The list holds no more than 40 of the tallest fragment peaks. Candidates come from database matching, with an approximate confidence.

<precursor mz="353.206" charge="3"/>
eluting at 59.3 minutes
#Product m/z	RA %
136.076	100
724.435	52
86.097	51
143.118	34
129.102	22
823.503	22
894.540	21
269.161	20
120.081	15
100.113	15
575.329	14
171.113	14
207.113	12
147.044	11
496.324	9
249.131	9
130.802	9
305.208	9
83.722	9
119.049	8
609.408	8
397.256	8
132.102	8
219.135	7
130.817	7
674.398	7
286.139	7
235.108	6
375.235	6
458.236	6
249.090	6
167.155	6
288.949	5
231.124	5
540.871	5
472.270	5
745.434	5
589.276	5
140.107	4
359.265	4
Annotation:
| m/z | ion |
|---|---|
| 86.097 | imm(L/I) |
| 132.102 | y1 |
| 136.076 | imm(Y) |
| 143.118 | internal AV-CO |
| 171.113 | internal AV |
| 207.113 | a2 |
| 235.108 | b2 |
| 269.161 | y2 |
| 286.139 | internal AVD |
| 305.208 | y5²⁺ |
| 397.256 | y3 |
| 496.324 | y4 |
| 609.408 | y5 |
| 724.435 | y6 |
| 823.503 | y7 |
| 894.540 | y8 |
Match: YAVDLVKHI
ID confidence: 99%
Chemical formula: C50H80N12O13
Explained intensity: 66%
From protein: Methylenetetrahydrofolate reductase (NADPH) (MTHFR, P42898)
Location: 174-182
Precursor neutral mass: 1056.596 Da
Order not fixed by the main ion series: none

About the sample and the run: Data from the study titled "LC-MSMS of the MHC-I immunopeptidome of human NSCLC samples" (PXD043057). Organism of origin: Homo sapiens. The sample: material: lung tumor tissue; clinical group: non-small cell lung carcinoma; extract: MHC class I immunoprecipitation (W6/32), eluted peptides. Enzyme: none (no digestion step). Recorded on orbitrap.